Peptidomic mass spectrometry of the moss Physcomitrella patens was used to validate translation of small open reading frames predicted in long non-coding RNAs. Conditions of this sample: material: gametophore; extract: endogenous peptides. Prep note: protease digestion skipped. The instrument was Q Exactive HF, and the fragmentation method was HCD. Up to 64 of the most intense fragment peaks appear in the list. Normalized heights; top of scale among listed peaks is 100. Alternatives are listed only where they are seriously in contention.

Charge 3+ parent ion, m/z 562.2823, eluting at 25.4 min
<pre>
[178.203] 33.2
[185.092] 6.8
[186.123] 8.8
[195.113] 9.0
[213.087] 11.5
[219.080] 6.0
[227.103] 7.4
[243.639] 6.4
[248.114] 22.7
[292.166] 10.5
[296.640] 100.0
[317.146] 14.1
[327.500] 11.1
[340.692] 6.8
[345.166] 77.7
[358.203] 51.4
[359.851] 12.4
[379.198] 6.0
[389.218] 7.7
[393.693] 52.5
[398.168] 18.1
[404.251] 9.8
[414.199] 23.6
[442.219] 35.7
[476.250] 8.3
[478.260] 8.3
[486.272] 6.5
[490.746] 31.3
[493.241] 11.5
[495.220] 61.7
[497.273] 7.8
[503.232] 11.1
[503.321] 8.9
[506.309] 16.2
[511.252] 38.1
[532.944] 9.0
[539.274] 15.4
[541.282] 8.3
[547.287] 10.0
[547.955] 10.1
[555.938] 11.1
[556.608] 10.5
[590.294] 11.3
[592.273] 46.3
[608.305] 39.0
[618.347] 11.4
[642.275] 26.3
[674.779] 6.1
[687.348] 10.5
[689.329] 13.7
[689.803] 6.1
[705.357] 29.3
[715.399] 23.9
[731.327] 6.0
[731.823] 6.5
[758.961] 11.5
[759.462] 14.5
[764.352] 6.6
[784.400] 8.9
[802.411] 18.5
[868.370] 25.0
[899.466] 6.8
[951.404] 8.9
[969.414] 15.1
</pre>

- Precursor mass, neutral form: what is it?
  The expression (m/z − 1.00728) × 3 evaluates to 1683.825 Da.

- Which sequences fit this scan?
  PDQGPPPPPPPPPPPSN, 0.99

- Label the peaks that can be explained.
  a(2) = 185.09, b(2) = 213.09, internal PPP = 292.17, y(3) = 317.15, internal PPPS = 379.20, internal PPPP = 389.22, b(4) = 398.17, y(4) = 414.20, internal PPPPS = 476.25, internal PPPPP = 486.27, y(5)-H2O = 493.24, b(5) = 495.22, y(5) = 511.25, precursor-NH3^3 = 556.61, y(6)-H2O = 590.29, b(6) = 592.27, y(6) = 608.31, y(7)-H2O = 687.35, b(7) = 689.33, y(7) = 705.36, y(8)-H2O = 784.40, y(8) = 802.41, y(9) = 899.47

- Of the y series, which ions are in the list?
  y3, y4, y5, y6, y7, y8 and y9.

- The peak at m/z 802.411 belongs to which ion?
  Peak at m/z 802.411, assigned y(8): the last 8 residues (PPPPPPSN), charge 1+.

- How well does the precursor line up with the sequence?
  Theoretical m/z = 562.2825, thus error = -0.4 ppm.

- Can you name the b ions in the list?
  b2, b4, b5, b6 and b7.